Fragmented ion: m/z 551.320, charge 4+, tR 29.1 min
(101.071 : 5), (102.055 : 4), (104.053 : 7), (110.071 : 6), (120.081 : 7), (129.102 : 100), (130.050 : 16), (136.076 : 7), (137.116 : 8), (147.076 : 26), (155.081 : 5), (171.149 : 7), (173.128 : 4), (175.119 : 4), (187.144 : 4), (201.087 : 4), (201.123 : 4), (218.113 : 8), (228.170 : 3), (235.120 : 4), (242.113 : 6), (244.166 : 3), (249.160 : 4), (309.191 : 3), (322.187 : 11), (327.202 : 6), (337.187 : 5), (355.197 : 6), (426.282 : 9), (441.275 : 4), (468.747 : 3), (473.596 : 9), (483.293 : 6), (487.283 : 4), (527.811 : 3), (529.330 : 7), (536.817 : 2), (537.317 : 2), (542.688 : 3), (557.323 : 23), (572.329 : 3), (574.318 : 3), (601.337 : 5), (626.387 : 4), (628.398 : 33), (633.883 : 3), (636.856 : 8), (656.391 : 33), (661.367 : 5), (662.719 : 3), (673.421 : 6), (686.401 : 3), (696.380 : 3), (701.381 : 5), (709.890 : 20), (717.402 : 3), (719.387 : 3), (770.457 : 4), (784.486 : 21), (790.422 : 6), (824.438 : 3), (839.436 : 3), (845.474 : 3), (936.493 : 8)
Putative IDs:
* RGLVMVKPGSIKPHQKVEAQ	0.99
Modified residues: none; Monoisotopic mass: 2201.2467 Da; Intensity explained: 56%; Backbone bonds with an ion: 10 of 19; Protein's organism: Homo sapiens; Observed mass: 2201.251 Da; Order not fixed by the main ion series: R1-V4, G9-K12, H14-Q15, K16-E18
Explained peaks: 628.40 [a6], 656.39 [b6], 147.08 [y1], 557.32 [b5], 784.49 [b7], 709.89 [y13++], 130.05 [y1-NH3], 426.28 [b4], 473.60 [y13+++], 218.11 [y2], 936.49 [y8], 104.05 [imm(M)], 529.33 [a5], 483.29 [internal-PGSIK], 355.20 [internal-PGSI], 242.11 [internal-PGS], 110.07 [imm(H)], 101.07 [imm(Q)], 155.08 [internal-PG], 701.38 [y13-NH3++], 661.37 [y12++], 102.06 [imm(E)], 173.13 [internal-SI-CO], 201.12 [internal-SI], 441.28 [b8++], 201.09 [y2-NH3], 235.12 [internal-PH], 468.75 [y8++], 228.17 [internal-VK], 574.32 [y5], 719.39 [internal-PHQKVE], 633.88 [b12++], 839.44 [y7]

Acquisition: Sample from Homo sapiens. The sample: strain: MCF-7; material: cell lysate; method: SILAC, Q Exactive; silac pair: MCF-7 vs MCF-7 control. Fragmentation used: HCD.